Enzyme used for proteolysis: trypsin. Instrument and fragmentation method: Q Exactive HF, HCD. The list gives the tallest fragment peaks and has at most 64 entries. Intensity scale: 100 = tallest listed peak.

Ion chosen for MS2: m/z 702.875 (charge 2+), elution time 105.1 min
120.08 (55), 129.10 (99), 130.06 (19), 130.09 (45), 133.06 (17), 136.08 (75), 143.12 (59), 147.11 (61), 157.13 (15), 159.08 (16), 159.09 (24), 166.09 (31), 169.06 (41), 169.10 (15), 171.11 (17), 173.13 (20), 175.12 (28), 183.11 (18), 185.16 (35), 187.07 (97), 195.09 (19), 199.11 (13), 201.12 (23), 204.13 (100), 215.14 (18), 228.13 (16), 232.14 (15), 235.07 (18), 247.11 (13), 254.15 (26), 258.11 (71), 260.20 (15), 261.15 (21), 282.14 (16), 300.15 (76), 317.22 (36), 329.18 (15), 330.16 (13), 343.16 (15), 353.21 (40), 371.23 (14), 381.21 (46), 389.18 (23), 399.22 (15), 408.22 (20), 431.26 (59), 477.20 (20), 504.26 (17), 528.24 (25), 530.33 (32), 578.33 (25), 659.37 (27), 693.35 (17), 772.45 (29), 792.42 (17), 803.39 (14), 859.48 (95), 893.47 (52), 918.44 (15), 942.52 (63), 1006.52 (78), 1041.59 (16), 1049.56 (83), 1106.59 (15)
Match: EGLVM[Oxidation]SLEVNIGK 99%
Mods: oxidation on M5
Theoretical neutral mass: 1403.7330 Da
Matched intensity: 60%
Backbone bonds with an ion: 11 of 12
Fragment assignments: [(129.10, "y(1)-H2O"), (130.09, "y(1)-NH3"), (143.12, "internal GL-CO"), (147.11, "y(1)"), (159.08, "a(2)"), (169.06, "b(2)-H2O"), (171.11, "internal GL"), (173.13, "internal SL-CO"), (183.11, "internal SL-H2O"), (187.07, "b(2)"), (201.12, "internal SL"), (204.13, "y(2)"), (228.13, "internal NI"), (235.07, "internal M[Oxidation]S"), (247.11, "internal VM[Oxidation]"), (282.14, "b(3)-H2O"), (300.15, "b(3)"), (317.22, "y(3)"), (330.16, "internal SLE"), (343.16, "internal EVN"), (371.23, "a(4)"), (381.21, "b(4)-H2O"), (399.22, "b(4)"), (431.26, "y(4)"), (477.20, "internal M[Oxidation]SLE"), (528.24, "b(5)-H2O"), (530.33, "y(5)"), (659.37, "y(6)"), (772.45, "y(7)"), (859.48, "y(8)"), (942.52, "y(9)-CH4SO"), (1006.52, "y(9)"), (1041.59, "y(10)-CH4SO")]